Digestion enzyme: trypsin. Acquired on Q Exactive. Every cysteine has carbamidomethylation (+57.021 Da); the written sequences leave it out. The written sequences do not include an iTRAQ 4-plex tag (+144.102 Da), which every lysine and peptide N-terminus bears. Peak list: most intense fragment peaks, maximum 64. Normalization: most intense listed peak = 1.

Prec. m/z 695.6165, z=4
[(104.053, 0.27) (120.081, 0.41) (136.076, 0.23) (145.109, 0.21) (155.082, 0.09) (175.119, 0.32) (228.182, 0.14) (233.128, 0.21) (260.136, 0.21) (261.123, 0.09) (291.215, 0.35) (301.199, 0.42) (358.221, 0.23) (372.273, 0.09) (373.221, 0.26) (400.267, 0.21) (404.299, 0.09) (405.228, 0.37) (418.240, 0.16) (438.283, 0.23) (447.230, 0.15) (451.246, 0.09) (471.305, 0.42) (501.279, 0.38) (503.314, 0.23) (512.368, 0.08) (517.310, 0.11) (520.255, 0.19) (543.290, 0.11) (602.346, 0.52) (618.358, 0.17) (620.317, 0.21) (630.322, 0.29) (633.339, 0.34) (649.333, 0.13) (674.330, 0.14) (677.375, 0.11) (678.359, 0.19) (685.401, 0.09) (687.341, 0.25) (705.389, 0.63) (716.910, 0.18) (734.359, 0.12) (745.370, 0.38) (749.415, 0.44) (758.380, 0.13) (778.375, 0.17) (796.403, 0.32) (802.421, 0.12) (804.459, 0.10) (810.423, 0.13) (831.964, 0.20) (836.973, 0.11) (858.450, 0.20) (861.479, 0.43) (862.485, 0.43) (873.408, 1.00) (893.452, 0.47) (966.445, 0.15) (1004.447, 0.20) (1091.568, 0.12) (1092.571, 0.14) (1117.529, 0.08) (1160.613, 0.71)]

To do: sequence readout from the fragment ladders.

Precursor m/z 695.6165, charge 4+, neutral mass 2778.437 Da.

The y series is read from the C-terminus and starts from water plus a proton (19.018):
y1 175.119: +156.101 = R
y3 405.228: +230.109 = a gap (could be E + T, or M + V, in either order)
y4 520.255: +115.027 = D
y5 633.339: +113.084 = L/I
y6 796.403: +163.064 = Y
y7 893.452: +97.049 = P
y 1160.613: +267.161 = residues left unassigned
MH+ - last y ion: 1618.83 = residues left unassigned

For the b series, read from the N-terminus and start from a proton (1.007):
b1 260.136: +259.129 = D with the terminal +144.10
b2 373.221: +113.085 = L/I
b3 501.279: +128.058 = Q
b4 630.322: +129.043 = E
b5 687.341: +57.019 = G
b6 758.380: +71.039 = A
b7 873.408: +115.028 = D
b8 1004.447: +131.039 = M
b9 1117.529: +113.082 = L/I

Across the two ladders, b 1117.529 to the complement of y 1160.613: 502.31 = residues left unassigned

Reading, N- to C-terminus: DLQEGADML<gap 502.31><gap 267.161>PYLD<gap 230.109>R (unresolved stretches are given as masses). Any L could be I.

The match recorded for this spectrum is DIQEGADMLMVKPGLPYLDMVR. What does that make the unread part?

- MVK[iTRAQ4plex]: calculated 502.306, observed 502.31
- PGL: calculated 267.158, observed 267.161
- MV: calculated 230.109, observed 230.109
Total: 2778.436 Da calculated, 2778.437 Da from the precursor.

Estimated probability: 0.99
Fragment assignments: 175.119 y1+, 405.228 y3+, 520.255 y4+, 633.339 y5+, 796.403 y6+, 893.452 y7+, 447.230 y7++, 1160.613 y10+, 716.910 y11++, 831.964 y13++, 260.136 b1+, 373.221 b2+, 501.279 b3+, 630.322 b4+, 687.341 b5+, 758.380 b6+, 873.408 b7+, 1004.447 b8+, 1117.529 b9+, 810.423 b12++, 155.082 internal-PG, 233.128 internal-PY-CO, 261.123 internal-PY, 372.273 internal-VK, 503.314 internal-MVK, 104.053 immonium M, 136.076 immonium Y, 145.109 tag ion